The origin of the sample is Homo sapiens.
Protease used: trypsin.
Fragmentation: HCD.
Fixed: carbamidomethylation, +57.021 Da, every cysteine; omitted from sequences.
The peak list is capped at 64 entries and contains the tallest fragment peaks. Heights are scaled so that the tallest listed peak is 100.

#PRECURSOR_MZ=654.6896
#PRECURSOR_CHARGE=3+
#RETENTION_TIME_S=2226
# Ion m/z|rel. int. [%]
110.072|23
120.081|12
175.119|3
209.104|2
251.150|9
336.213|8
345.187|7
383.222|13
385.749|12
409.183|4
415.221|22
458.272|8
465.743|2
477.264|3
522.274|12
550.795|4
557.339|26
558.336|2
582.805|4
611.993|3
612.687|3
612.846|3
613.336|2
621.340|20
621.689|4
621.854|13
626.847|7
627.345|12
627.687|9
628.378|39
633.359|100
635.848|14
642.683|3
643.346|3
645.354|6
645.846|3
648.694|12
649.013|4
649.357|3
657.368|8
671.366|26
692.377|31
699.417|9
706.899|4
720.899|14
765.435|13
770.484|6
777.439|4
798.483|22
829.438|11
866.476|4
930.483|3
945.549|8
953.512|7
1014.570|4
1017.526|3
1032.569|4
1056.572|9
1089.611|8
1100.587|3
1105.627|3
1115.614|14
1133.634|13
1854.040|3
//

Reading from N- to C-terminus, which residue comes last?
The residue is arginine (R).

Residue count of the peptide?
The peptide has 17 residues.

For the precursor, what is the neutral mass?
In daltons, 1961.047, from (m/z − 1.00728) × 3.

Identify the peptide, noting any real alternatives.
KRAETLVFSTHAVISM[Oxidation]R, probability 99%

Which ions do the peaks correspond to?
y1 175.119, y3 409.183, y4 522.274, y5 621.340, y6 692.377, y7 829.438, y7(2+) 415.221, y8 930.483, y8(2+) 465.743, y9 1017.526, y10(2+) 582.805, y16(3+) 611.993, b6 699.417, b7 798.483, b8 945.549, b9 1032.569, b10 1133.634, b11(2+) 635.848, b12(2+) 671.366, b13(2+) 720.899, b14(2+) 777.439, y3-CH4SO 345.187, y4-CH4SO 458.272, y5-CH4SO 557.339, y6-CH4SO 628.378, y7-CH4SO 765.435, y7-CH4SO(2+) 383.222, y9-CH4SO 953.512, y10-CH4SO 1100.587, y10-CH4SO(2+) 550.795, b9-H2O 1014.570, b10-H2O 1115.614, b11-H2O(2+) 626.847, b11-NH3(2+) 627.345, a7 770.484, parent-CH4SO(3+) 633.359, parent-H2O(3+) 648.694, parent-NH3(3+) 649.013, internal-HA 209.104, immonium H 110.072, immonium F 120.081